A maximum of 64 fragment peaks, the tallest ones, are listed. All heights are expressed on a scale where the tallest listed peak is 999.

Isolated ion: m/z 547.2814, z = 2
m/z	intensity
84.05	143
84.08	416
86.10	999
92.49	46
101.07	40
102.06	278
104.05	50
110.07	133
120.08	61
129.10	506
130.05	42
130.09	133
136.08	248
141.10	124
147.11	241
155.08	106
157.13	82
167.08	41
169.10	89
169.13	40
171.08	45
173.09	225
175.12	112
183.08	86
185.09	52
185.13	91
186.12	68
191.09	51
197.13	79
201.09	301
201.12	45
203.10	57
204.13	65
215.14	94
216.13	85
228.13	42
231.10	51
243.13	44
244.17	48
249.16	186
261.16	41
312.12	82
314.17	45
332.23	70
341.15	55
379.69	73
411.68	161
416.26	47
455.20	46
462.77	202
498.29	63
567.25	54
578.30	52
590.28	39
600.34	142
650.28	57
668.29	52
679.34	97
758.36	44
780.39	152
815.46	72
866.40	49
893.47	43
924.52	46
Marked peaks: y1 = 147.11, y3 = 332.23, y5 = 578.30, y6 = 679.34, y7 = 780.39, y8 = 893.47, b2 = 201.09, b3 = 314.17, y1-H2O = 129.10, y1-NH3 = 130.09, b2-H2O = 183.08, a2 = 173.09, Imm-E-H2O = 84.05, Imm-K-NH3 = 84.08, Imm-L/I = 86.10, Imm-E = 102.06, Imm-M = 104.05
Proposed sequence: AEITTMDGKK (almost certain, 98%)
Elemental formula: C45H80N12O17S
Theoretical neutral mass: 1092.5485 Da
Mass error: -0.2 ppm
Share of listed intensity explained: 52%
Bond coverage: 6 of 9
Observed mass: 1092.548 Da
Termini: one end was not made by the enzyme
Order not shown by the fragments: A1-E2, M6-D7, G8-K9

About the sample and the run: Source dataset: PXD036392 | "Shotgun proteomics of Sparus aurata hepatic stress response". In terms of species, the sample is from Sparus aurata. Sample details: material: liver; trial: hypoxia; time: 48 h. The proteins underwent trypsin digestion. Recorded on Q Exactive.